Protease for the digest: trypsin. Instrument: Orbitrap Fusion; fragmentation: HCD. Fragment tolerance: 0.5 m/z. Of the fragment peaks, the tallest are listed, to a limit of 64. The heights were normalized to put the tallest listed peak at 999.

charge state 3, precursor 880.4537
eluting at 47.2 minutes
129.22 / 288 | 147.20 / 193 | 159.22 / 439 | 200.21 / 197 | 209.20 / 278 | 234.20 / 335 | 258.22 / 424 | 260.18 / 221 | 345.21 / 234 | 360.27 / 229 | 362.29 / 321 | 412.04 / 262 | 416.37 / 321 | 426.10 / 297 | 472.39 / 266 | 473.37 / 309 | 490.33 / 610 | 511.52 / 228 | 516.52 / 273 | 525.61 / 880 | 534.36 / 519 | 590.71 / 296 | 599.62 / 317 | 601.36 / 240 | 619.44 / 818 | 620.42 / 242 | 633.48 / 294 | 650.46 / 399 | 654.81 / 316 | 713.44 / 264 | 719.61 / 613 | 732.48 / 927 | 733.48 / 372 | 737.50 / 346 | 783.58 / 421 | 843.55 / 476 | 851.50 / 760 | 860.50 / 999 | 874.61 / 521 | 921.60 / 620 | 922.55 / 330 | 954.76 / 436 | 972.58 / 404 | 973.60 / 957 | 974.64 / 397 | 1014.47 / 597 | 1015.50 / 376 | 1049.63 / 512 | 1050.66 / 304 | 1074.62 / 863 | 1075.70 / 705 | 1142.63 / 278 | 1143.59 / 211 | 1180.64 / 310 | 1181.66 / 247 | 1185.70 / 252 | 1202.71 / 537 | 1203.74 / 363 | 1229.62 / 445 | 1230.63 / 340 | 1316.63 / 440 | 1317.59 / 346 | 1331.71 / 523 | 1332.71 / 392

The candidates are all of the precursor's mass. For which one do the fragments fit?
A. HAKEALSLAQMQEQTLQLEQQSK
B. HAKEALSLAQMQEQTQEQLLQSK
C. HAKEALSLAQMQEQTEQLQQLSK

A = HAKEALSLAQMQEQTLQLEQQSK. b and y ions with a match: 25 for A, 21 for B and 20 for C.

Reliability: 99%
Ions assigned:
m/z 129.22: y1-H2O
m/z 147.20: y1
m/z 209.20: b2
m/z 234.20: y2
m/z 260.18: b5-H2O 2+
m/z 345.21: y3-NH3
m/z 360.27: b7-H2O 2+
m/z 362.29: y3
m/z 426.10: b8 2+
m/z 472.39: y4-H2O
m/z 490.33: y4
m/z 525.61: b10 2+
m/z 590.71: b11 2+
m/z 601.36: y5-H2O
m/z 619.44: y5
m/z 620.42: y5 13C
m/z 633.48: b6-NH3
m/z 650.46: b6
m/z 654.81: b12 2+
m/z 719.61: b13 2+
m/z 732.48: y6
m/z 733.48: y6 13C
m/z 737.50: b7
m/z 783.58: b14 2+
m/z 860.50: y7
m/z 874.61: prec-H2O 3+
m/z 921.60: b9
m/z 922.55: b9 13C
m/z 954.76: b17 2+
m/z 973.60: y8
m/z 974.64: y8 13C
m/z 1049.63: b10
m/z 1050.66: b10 13C
m/z 1074.62: y9
m/z 1180.64: b11
m/z 1181.66: b11 13C
m/z 1185.70: y10-NH3
m/z 1202.71: y10
m/z 1331.71: y11
m/z 1332.71: y11 13C